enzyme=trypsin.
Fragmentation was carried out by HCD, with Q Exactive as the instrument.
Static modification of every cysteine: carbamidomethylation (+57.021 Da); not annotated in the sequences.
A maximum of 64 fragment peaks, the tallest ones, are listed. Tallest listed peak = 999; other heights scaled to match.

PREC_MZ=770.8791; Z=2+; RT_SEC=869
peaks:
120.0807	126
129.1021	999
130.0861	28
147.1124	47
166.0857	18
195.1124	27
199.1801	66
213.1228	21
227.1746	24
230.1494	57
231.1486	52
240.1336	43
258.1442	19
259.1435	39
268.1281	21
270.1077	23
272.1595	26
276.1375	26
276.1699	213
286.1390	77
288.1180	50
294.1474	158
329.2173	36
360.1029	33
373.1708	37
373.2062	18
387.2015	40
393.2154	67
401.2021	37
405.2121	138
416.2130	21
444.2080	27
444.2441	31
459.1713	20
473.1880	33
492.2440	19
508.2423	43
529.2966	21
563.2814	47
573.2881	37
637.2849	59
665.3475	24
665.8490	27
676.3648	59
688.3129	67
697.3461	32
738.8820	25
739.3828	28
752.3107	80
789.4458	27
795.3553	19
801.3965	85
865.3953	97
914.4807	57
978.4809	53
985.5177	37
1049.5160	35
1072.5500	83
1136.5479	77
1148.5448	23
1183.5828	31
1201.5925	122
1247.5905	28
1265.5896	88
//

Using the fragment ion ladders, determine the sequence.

With m/z 770.8791 and charge 2+, the precursor has a neutral mass of 1539.744 Da.

y-ion series, C-terminus onward, starting at 19.018 (water plus a proton):
y1 147.1124: +128.0946 = K
y2 294.1474: +147.0350 = M(+15.99)
y3 393.2154: +99.0680 = V
y4 508.2423: +115.0269 = D
y5 637.2849: +129.0426 = E
y6 752.3107: +115.0258 = D
y7 865.3953: +113.0846 = L/I
y8 978.4809: +113.0856 = L/I
y9 1049.5160: +71.0351 = A
y10 1136.5479: +87.0319 = S
y11 1265.5896: +129.0417 = E
Between the last y ion and the whole peptide (MH+): 275.16 = possibly F + K

Here is the b series, read from the N-terminus and starting from a proton (1.007):
b2 276.1699: +275.1626 = possibly F + K
b3 405.2121: +129.0422 = E
b4 492.2440: +87.0319 = S
b5 563.2814: +71.0374 = A
b6 676.3648: +113.0834 = L/I
b7 789.4458: +113.0810 = L/I
b 1148.5448: +359.0990 = unidentified residues
Taking water and the last b ion from MH+ leaves 374.20 = unidentified residues

Partial sequence: {275.1626}ESALLDEDVM[Oxidation]K. Any L could be I.

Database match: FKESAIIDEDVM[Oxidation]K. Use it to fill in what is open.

275.1626 Da is FK, whose residues add up to 275.163.
The peptide's calculated mass is 1539.749 Da.

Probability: 99%
Labelled peaks: 147.1124: y1, 294.1474: y2, 393.2154: y3, 508.2423: y4, 637.2849: y5, 752.3107: y6, 865.3953: y7, 978.4809: y8, 1049.5160: y9, 1136.5479: y10, 1265.5896: y11, 697.3461: y12^2+, 276.1699: b2, 405.2121: b3, 492.2440: b4, 563.2814: b5, 676.3648: b6, 789.4458: b7, 1148.5448: b10, 129.1021: y1-H2O, 130.0861: y1-NH3, 230.1494: y2-CH4SO, 276.1375: y2-H2O, 329.2173: y3-CH4SO, 444.2441: y4-CH4SO, 573.2881: y5-CH4SO, 688.3129: y6-CH4SO, 801.3965: y7-CH4SO, 914.4807: y8-CH4SO, 985.5177: y9-CH4SO, 1072.5500: y10-CH4SO, 1201.5925: y11-CH4SO, 1247.5905: y11-H2O, 665.3475: y12-CH4SO^2+, 259.1435: b2-NH3, 387.2015: b3-H2O, 738.8820: p-CH4SO^2+, 270.1077: int ESA-H2O, 272.1595: int SAI, 288.1180: int ESA, 360.1029: int DED, 401.2021: int ESAI, 416.2130: int KESA, 459.1713: int DEDV, 473.1880: int IDED, 120.0807: immonium F, 665.8490: y12-CH4SO^2+ 13C, 739.3828: p-CH4SO^2+ 13C